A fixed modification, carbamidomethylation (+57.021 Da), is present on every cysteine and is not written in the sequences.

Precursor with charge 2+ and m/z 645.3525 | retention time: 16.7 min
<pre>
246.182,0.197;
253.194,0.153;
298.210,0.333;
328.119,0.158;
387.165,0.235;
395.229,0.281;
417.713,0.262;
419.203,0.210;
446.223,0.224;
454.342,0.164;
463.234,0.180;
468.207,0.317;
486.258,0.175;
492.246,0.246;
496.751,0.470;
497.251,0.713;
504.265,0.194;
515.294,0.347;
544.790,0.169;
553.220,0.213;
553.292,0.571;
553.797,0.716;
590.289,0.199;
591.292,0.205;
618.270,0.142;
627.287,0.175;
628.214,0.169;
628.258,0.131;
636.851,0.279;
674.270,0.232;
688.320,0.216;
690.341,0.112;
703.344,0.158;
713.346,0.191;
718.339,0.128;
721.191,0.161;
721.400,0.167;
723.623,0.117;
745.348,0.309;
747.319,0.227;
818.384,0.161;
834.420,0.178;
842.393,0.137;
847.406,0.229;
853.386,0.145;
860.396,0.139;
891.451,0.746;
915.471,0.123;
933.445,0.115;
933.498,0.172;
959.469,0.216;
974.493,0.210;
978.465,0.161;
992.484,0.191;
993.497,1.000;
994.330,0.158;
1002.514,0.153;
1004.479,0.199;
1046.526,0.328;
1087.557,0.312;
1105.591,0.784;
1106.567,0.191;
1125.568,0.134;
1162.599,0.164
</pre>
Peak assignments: y2 246.182, y4 504.265, y5 591.292, y7 834.420, y7^2 417.713, y8 891.451, y8^2 446.223, y9 992.484, y9^2 496.751, y10 1105.591, y10^2 553.292, b3 298.210, b9 915.471, y4-H2O 486.258, y9-H2O 974.493, y10-H2O 1087.557, b11-H2O 1125.568, y10^2 M+1 553.797
Ranked matches:
#1 AILTGDKSEEVK | 0.99
Theoretical neutral mass: 1288.6874 Da
Intensity explained: 37%
Bonds covered: 8 of 11
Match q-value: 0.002
Peptide ends: one end was not made by the enzyme
Stretches of unproven order: A1-I2, D6-K7, V11-K12

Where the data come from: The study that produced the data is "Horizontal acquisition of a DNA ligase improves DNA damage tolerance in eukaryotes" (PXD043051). The sample was taken from Adineta vaga. Conditions of this sample: material: whole animal soluble protein extract. The protease here was trypsin. Data were collected on timsTOF Pro.